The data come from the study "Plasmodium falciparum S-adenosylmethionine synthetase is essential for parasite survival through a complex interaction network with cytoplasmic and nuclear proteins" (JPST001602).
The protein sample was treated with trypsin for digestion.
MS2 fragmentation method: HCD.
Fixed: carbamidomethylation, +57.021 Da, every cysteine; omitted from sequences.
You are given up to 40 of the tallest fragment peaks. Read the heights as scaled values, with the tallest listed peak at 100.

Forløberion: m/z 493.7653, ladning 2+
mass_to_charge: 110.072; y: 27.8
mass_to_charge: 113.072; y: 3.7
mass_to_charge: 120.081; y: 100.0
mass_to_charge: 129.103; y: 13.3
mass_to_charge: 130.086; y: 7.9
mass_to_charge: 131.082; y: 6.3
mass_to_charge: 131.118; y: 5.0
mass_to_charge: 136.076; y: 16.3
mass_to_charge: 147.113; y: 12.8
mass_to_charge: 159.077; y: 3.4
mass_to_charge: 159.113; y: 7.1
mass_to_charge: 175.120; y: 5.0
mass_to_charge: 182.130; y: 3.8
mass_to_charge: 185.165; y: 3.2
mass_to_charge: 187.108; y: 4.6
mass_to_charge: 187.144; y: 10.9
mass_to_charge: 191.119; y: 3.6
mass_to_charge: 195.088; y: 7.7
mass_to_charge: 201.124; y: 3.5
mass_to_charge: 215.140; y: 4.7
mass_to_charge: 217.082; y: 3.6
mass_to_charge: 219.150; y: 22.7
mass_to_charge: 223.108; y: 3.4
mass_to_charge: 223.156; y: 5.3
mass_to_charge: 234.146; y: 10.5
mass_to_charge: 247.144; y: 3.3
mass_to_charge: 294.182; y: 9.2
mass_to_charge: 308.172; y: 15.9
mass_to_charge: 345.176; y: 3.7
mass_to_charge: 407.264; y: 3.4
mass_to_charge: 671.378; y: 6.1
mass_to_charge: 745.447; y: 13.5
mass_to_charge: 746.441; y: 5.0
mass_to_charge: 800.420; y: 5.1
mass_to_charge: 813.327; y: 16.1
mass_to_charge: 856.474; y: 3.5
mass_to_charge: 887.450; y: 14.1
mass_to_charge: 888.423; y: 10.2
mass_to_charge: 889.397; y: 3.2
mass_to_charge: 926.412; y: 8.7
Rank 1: VSEYTLFK, high, 99%
Modifications: none
Precursor error: +4.0 ppm
Cleavages seen: 6 of 7
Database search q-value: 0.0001
Precursor neutral mass: 985.516 Da
Residues the ladder does not order: Y4-T5
Fragment assignments:
* 147.11 = y1
* 294.18 = y2
* 407.26 = y3
* 671.38 = y5
* 800.42 = y6
* 887.45 = y7
* 187.11 = b2
* 129.10 = y1-H2O
* 130.09 = y1-NH3
* 159.11 = a2
* 187.14 = TL-CO internal
* 215.14 = TL internal
* 217.08 = SE internal
* 120.08 = immonium F
* 136.08 = immonium Y